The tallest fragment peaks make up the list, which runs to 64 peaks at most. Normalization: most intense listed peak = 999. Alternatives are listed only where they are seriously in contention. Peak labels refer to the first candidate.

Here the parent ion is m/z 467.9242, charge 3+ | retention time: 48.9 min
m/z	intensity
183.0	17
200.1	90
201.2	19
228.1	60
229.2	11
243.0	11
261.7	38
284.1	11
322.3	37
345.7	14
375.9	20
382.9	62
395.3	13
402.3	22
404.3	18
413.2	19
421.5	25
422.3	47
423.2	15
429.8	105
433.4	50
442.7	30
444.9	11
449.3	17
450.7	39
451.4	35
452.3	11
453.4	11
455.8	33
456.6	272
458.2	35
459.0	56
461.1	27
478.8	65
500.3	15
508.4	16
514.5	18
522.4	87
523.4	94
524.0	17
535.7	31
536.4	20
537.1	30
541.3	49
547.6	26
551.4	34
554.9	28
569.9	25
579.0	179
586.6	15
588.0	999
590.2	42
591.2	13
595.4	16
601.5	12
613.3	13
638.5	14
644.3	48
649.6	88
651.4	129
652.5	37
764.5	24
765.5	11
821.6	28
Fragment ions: no ion series assigned
Call: unknown

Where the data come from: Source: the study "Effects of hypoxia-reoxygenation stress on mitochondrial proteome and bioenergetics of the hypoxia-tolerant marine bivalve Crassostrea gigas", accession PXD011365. Species: Magallana gigas. The sample: material: gill mitochondria. The peptides result from digestion with trypsin. Precursors were fragmented using CID. Fragment masses are of low resolution, good to about 0.5 m/z.